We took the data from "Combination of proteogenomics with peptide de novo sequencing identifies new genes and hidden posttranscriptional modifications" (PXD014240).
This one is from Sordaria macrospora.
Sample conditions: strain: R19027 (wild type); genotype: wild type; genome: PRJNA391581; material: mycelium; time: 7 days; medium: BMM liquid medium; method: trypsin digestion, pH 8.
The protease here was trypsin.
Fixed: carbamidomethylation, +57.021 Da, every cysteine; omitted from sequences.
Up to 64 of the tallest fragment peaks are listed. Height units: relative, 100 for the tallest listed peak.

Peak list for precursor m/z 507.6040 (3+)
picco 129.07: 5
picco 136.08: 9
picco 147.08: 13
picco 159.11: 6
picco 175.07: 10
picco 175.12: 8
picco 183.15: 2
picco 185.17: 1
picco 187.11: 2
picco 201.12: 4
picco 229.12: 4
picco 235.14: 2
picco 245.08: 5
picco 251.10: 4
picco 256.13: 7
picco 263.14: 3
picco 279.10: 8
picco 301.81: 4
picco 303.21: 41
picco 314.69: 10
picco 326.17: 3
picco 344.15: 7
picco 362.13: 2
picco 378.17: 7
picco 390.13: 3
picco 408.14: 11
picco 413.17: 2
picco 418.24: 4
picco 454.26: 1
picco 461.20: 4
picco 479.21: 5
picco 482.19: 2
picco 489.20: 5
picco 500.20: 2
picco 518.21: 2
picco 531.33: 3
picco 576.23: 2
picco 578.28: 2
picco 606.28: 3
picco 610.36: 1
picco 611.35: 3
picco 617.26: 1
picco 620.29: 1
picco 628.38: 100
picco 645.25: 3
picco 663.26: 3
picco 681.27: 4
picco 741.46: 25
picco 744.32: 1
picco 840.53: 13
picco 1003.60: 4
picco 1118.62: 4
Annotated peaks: y1 +R 175.12, y2 +K 303.21, y3 +D 418.24, y4 +I 531.33, y5 +P 628.38, y5++ 314.69, y6 +I 741.46, y7 +V 840.53, y9 +DY 1118.62, b2 +SS 175.07, b5 +VED 518.21, b6 +Y 681.27, y5-H2O 610.36, y5-NH3 611.35, b3-H2O 256.13, b5-H2O 500.20, b6-H2O 663.26, a2 147.08, int. SV-CO 159.11, int. SV 187.11, int. VE-CO 201.12, int. VE 229.12, int. YV-CO 235.14, int. ED 245.08, int. DY-CO 251.10, int. YV 263.14, int. DY 279.10, int. PID 326.17, int. VED 344.15, int. DYV 378.17, int. EDY-H2O 390.13, int. EDY 408.14, int. PIDK 454.26, Imm-Y 136.08
Possible peptides:
1. SSVEDYVIPIDKR [confident, 99%]
Modified residues: none; Molecular formula: C67H109N17O23; Calculated mass: 1519.7882 Da; Error: +1.3 ppm; Backbone bonds with an ion: 10 of 12; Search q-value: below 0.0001; Source protein: Uncharacterized protein (SMACR_09010, A0A8S8ZXC1); Organism: Sordaria macrospora; Observed mass: 1519.790 Da